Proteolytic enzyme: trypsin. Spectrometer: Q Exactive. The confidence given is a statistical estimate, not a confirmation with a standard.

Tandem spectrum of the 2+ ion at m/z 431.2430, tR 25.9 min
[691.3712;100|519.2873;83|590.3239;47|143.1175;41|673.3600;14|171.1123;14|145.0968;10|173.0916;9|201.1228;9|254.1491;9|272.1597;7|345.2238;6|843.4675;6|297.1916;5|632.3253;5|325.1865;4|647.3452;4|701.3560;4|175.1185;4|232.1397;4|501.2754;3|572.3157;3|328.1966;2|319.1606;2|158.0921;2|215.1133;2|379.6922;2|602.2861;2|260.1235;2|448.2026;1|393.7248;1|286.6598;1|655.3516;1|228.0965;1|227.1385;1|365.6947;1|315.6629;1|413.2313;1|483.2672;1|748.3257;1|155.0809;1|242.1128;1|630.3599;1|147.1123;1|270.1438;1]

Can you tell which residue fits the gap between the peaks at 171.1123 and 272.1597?
The peaks are 101.0474 apart, matching threonine (T) with residue mass 101.0477.

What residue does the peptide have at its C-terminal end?
Arginine, i.e. R.

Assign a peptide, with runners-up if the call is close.
* GITASSLGR (confidence 0.99)

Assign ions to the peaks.
143.12	a2
145.10	int. TA-CO
155.08	int. TA-H2O
158.09	y1-NH3
171.11	b2
173.09	int. TA
175.12	y1
201.12	int. SL
215.11	y2-NH3
232.14	y2
242.11	int. TAS-H2O
254.15	b3-H2O
260.12	int. TAS
272.16	b3
286.66	y6-H2O++
325.19	b4-H2O
328.20	y3-NH3
345.22	y3
393.72	y8-H2O++
501.28	y5-H2O
519.29	y5
572.32	y6-H2O
590.32	y6
673.36	y7-H2O
691.37	y7

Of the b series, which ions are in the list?
b2 and b3.